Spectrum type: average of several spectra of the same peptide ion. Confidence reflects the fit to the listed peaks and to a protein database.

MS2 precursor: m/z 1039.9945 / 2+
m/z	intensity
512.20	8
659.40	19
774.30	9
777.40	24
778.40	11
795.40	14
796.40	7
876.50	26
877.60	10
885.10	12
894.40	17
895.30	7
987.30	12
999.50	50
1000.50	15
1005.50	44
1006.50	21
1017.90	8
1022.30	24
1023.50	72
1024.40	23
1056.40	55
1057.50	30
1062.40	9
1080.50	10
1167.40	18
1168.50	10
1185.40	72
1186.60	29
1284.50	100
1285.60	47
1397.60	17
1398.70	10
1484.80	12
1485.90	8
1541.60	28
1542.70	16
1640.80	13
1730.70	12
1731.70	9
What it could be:
#1 YFQVGSIVEGPQDFYSSR (99%)
Formula: C95H135N23O30
Intensity explained: 92%
Cleavages seen: 13 of 17
Protein match: rRNA-processing protein fcf2 (fcf2, O42877)
Residues: 157-174
Species: Schizosaccharomyces pombe
Identified fragments:
* 512.20 = y4
* 659.40 = y5
* 774.30 = y6
* 999.50 = y8
* 1056.40 = y9
* 1185.40 = y10
* 1284.50 = y11
* 1397.60 = y12
* 1484.80 = y13
* 1541.60 = y14
* 1640.80 = y15
* 885.10 = y16++
* 795.40 = b7
* 894.40 = b8
* 1023.50 = b9
* 1080.50 = b10
* 1730.70 = b15
* 1167.40 = y10-H2O
* 777.40 = b7-H2O
* 876.50 = b8-H2O
* 1005.50 = b9-H2O
* 1062.40 = b10-H2O
* 796.40 = b7 M+1
* 877.60 = b8-H2O M+1
* 895.30 = b8 M+1
* 1000.50 = y8 M+1
* 1024.40 = b9 M+1
* 1057.50 = y9 M+1
* 1168.50 = y10-H2O M+1
* 1186.60 = y10 M+1
* 1285.60 = y11 M+1
* 1398.70 = y12 M+1
* 1485.90 = y13 M+1
* 1542.70 = y14 M+1
* 1731.70 = b15 M+1

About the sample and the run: In terms of species, the sample is from Schizosaccharomyces pombe. Tandem mass spectra were obtained by CID. MS2 resolution: low (0.5 m/z tolerance).